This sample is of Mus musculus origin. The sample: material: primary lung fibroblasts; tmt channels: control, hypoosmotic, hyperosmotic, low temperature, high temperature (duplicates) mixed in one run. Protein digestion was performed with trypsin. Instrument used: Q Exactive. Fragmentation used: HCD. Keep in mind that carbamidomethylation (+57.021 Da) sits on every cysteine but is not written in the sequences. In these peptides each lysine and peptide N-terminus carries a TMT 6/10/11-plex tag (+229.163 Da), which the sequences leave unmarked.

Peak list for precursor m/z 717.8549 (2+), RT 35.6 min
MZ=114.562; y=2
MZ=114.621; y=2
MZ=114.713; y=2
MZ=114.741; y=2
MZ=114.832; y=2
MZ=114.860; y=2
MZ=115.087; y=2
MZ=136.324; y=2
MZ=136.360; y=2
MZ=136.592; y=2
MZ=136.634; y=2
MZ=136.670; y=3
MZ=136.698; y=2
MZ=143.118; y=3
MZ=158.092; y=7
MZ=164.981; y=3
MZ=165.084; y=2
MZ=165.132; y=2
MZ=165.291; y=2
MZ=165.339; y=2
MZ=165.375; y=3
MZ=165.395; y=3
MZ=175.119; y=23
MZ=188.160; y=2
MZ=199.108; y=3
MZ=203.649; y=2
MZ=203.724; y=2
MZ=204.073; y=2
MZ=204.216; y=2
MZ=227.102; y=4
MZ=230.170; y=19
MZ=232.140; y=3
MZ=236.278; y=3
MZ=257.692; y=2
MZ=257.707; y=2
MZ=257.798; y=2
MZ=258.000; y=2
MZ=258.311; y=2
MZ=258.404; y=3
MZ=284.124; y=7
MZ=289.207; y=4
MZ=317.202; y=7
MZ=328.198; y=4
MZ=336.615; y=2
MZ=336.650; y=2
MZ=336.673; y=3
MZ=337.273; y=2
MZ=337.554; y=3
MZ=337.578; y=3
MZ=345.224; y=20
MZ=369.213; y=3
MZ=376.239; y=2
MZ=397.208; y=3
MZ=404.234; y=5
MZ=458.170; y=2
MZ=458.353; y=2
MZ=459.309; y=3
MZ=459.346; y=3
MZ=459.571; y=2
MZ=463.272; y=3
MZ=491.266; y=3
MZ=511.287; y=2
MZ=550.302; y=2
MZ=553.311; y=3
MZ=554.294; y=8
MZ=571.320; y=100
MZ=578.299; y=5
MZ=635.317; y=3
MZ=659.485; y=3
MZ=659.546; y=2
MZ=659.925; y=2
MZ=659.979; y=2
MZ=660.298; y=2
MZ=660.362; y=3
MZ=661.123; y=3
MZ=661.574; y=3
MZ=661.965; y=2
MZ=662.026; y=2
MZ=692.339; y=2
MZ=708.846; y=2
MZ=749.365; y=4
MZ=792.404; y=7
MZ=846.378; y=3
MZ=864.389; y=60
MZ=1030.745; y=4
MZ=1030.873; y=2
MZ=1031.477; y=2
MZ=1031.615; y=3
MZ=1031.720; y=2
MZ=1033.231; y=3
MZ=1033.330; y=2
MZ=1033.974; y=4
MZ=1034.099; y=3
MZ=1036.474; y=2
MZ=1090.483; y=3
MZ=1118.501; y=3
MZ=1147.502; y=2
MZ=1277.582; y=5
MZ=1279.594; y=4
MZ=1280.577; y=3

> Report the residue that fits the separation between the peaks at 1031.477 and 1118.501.
Spacing 87.024 -> serine (S), residue mass 87.032.

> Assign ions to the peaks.
175.12,y(1) +R
345.22,y(3) +GL
571.32,y(5) +PE
1031.48,y(11)
1118.50,y(12) +S
317.20,b(1) +S
404.23,b(2) +S
491.27,b(3) +S
578.30,b(4) +S
635.32,b(5) +G
692.34,b(6) +G
749.37,b(7) +G
864.39,b(8) +D
1090.48,b(10) +PE
1147.50,b(11) +G
158.09,y(1)-NH3
328.20,y(3)-NH3
553.31,y(5)-H2O
554.29,y(5)-NH3
846.38,b(8)-H2O
289.21,a(1)
376.24,a(2)
463.27,a(3)
550.30,a(4)
708.85,p-H2O 2+
199.11,internal PE-CO
227.10,internal PE
284.12,internal PEG
397.21,internal PEGL
230.17,whole tag

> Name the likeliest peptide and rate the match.
SSSSGGGDPEGLR [99%]

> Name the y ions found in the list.
y1, y3, y5, y11 and y12.